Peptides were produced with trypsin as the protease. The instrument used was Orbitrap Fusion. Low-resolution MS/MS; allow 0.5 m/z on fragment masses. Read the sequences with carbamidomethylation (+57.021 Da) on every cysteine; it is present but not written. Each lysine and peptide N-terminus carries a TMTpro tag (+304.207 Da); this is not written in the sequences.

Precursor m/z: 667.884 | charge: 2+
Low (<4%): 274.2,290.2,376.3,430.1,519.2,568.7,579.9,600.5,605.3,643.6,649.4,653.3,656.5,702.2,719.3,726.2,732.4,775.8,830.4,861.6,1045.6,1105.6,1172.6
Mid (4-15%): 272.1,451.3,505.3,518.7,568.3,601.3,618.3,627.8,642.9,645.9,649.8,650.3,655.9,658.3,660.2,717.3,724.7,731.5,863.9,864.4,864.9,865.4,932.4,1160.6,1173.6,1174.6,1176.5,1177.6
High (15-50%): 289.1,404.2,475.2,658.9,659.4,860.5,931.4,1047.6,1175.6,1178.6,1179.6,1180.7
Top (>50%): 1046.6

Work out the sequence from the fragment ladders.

The precursor at m/z 667.884 with charge 2+ has a neutral mass of 1333.753 Da.

Take water plus a proton (19.018) as the start and read the y series from the C-terminus:
y2 289.1: +270.1 = a gap, perhaps N + R
y 475.2: +186.1 = a gap, perhaps W, or A + D, or E + G, or S + V
y 717.3: +242.1 = a gap, perhaps E + L/I, or N + Q
y 830.4: +113.1 = L/I
y 931.4: +101.0 = T
Delta mass, final y ion to intact peptide (MH+): 403.4 = V with the terminal +304.21

Reading the b ions from the N-terminus, with a proton (1.007) as the start:
b2 505.3: +504.3 = a gap, perhaps A + E, or L/I + S, or T + V, after taking off the terminal +304.21
b3 618.3: +113.0 = L/I
b4 731.5: +113.2 = L/I
b5 860.5: +129.0 = E
b 1046.6: +186.1 = a gap, perhaps W, or A + D, or E + G, or S + V
b 1160.6: +114.0 = N
MH+ less water exceeds the last b ion by 156.2, corresponding to R

Reading, N- to C-terminus: VTLLE[186.1]NR (unresolved stretches are given as masses). Each L may be isoleucine.

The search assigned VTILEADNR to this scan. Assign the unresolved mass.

- AD: calculated 186.064, observed 186.1
The whole peptide comes to 1333.753 Da, against 1333.753 measured.

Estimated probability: 99%
Fragment ions:
| m/z | ion |
|---|---|
| 272.1 | y(2)-NH3 |
| 289.1 | y(2) |
| 376.3 | a(1) |
| 404.2 | b(1) or y(3) |
| 475.2 | y(4) |
| 505.3 | b(2) |
| 600.5 | b(3)-H2O |
| 618.3 | b(3) |
| 658.9 | precursor-H2O++ |
| 717.3 | y(6) |
| 731.5 | b(4) |
| 732.4 | b(4) isotope |
| 830.4 | y(7) |
| 860.5 | b(5) |
| 861.6 | b(5) isotope |
| 931.4 | y(8) |
| 932.4 | y(8) isotope |
| 1046.6 | b(7) |
| 1047.6 | b(7) isotope |
| 1160.6 | b(8) |